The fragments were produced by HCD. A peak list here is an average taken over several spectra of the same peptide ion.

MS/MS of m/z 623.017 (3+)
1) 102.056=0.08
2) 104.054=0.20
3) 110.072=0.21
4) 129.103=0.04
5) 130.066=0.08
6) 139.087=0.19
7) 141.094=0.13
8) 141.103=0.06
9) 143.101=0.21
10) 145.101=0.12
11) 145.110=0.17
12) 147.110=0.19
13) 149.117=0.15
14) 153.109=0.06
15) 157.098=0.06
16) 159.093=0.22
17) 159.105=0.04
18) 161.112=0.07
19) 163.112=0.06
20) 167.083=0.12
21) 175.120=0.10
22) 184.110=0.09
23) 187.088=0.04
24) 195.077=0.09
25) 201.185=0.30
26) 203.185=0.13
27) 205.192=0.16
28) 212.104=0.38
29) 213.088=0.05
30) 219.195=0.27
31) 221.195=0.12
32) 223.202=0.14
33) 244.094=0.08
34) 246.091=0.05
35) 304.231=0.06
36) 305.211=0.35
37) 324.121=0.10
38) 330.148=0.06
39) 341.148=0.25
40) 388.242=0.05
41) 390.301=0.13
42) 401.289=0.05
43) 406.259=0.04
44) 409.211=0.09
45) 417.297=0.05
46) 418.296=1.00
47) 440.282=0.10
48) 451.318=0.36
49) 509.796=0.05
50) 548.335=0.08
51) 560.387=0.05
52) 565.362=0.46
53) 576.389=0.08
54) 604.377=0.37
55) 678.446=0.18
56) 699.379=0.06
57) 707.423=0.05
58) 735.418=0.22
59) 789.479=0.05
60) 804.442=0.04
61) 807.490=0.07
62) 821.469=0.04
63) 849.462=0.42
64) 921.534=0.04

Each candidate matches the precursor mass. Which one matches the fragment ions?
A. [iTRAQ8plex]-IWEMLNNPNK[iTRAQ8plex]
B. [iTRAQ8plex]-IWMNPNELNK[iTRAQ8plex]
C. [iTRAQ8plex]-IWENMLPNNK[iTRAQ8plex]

Answer: B ([iTRAQ8plex]-IWMNPNELNK[iTRAQ8plex]).

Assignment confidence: firm
Peak labels:
  102.056 E immonium
  104.054 M immonium
  159.093 W immonium
  184.110 internal-NP-CO
  212.104 internal-NP
  244.094 internal-NE
  246.091 internal-MN
  305.211 intact tag
  341.148 internal-PNE
  390.301 a1
  418.296 b1
  451.318 y1
  509.796 y6++
  548.335 y2-NH3
  565.362 y2
  604.377 b2
  678.446 y3
  707.423 a3
  735.418 b3
  789.479 y4-H2O
  807.490 y4
  821.469 a4
  849.462 b4
  921.534 y5